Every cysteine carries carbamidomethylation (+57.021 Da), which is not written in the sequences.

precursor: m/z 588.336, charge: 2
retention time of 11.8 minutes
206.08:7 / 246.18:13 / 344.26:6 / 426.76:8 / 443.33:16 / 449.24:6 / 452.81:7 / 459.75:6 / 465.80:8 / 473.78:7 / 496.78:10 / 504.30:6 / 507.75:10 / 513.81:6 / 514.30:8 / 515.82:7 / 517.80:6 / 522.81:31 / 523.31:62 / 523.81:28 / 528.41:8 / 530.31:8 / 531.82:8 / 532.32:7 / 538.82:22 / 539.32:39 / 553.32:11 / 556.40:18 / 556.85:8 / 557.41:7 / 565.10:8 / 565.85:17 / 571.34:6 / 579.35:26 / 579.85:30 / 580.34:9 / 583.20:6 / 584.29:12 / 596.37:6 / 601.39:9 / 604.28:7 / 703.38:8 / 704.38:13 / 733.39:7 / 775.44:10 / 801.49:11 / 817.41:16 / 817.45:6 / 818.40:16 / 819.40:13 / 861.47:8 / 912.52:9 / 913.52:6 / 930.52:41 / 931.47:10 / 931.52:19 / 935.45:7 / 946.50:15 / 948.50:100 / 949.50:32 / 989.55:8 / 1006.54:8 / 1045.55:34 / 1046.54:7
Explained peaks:
mz,ion
246.18,y2
733.39,y7
861.47,y8
948.50,y9
538.82,y10(2+)
443.33,b4
556.40,b5
801.49,b8
930.52,b9
522.81,b10(2+)
596.37,b6-NH3
912.52,b9-H2O
528.41,a5
465.80,b9(2+) or y9-H2O(2+)
579.35,precursor-H2O(2+)
949.50,y9 M+1
Potential peptides:
1. VKSKIGSTENL, almost certain
Molecular formula: C50H90N14O18
Calculated monoisotopic mass: 1174.6558 Da
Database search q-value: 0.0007
Source protein: Microtubule-associated protein tau (MAPT, P10636)
Protein's organism: Homo sapiens
Measured neutral mass: 1174.657 Da
Termini: one end was not made by the enzyme
Residues the ladder does not order: G6-T8

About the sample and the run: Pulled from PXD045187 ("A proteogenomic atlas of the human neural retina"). This sample is of Homo sapiens origin. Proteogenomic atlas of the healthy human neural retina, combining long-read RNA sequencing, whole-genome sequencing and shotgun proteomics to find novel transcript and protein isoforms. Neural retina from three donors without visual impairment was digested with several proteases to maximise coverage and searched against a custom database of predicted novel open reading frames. The sample: material: neural retina; clinical group: healthy (no visual impairment). Digested with chymotrypsin. Instrument | timsTOF Pro 2. Fragments were measured at unit resolution, so match them within 0.5 m/z.